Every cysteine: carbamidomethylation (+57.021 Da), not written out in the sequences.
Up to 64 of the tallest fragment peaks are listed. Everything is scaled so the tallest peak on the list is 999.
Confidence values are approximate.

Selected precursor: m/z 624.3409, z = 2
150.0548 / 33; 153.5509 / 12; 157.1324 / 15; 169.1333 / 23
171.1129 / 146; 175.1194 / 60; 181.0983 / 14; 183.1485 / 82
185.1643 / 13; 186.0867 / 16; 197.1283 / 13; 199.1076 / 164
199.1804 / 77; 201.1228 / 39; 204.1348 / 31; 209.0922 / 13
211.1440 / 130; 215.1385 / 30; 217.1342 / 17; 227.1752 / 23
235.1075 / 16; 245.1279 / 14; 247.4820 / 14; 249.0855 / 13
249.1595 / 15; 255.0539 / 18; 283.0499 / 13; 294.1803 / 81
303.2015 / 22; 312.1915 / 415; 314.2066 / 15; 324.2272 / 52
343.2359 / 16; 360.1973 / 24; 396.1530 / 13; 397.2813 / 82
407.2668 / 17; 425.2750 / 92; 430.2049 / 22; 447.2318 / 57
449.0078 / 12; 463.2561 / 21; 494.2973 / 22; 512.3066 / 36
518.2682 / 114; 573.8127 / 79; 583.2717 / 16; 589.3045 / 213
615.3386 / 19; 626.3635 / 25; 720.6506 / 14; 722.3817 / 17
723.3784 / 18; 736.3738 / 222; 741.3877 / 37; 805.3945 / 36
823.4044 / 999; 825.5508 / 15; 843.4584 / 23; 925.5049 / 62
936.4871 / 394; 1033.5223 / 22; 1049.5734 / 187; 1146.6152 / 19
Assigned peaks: {"175.12": "y1 +R", "360.20": "y4 +GGA", "447.23": "y5 +S", "518.27": "y6 +A", "589.30": "y7 +A", "736.37": "y8 +F", "823.40": "y9 +S", "936.49": "y10 +I", "1049.57": "y11 +L", "1146.62": "y12 +P", "573.81": "y12 2+", "199.11": "b2 +TP", "312.19": "b3 +L", "425.28": "b4 +I", "512.31": "b5 +S", "430.20": "y5-NH3", "805.39": "y9-H2O", "181.10": "b2-H2O", "294.18": "b3-H2O", "407.27": "b4-H2O", "494.30": "b5-H2O", "171.11": "a2", "397.28": "a4", "615.34": "p-H2O 2+", "183.15": "int PL-CO", "186.09": "int GGA", "199.18": "int LI-CO", "201.12": "int IS", "211.14": "int PL", "227.18": "int LI", "235.11": "int SF", "314.21": "int LIS", "324.23": "int PLI"}
Sequence: TPLISFAASGGAR (99%)
PTMs: none
Chemical formula: C55H90N16O17
Calculated monoisotopic mass: 1246.6670 Da
Mass error: +0.2 ppm
Matched intensity: 86%
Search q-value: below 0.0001
Species: Aquifex aeolicus
Measured neutral mass: 1246.667 Da

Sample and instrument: Taxon: Aquifex aeolicus. Sample details: strain: VF5; material: cells; medium: SME mineral medium with thiosulfate under H2/CO2; time: late exponential phase; extract: total protein extract (5% SDS), S-Trap digestion. The sample was digested using trypsin. Instrument: Q Exactive, HCD.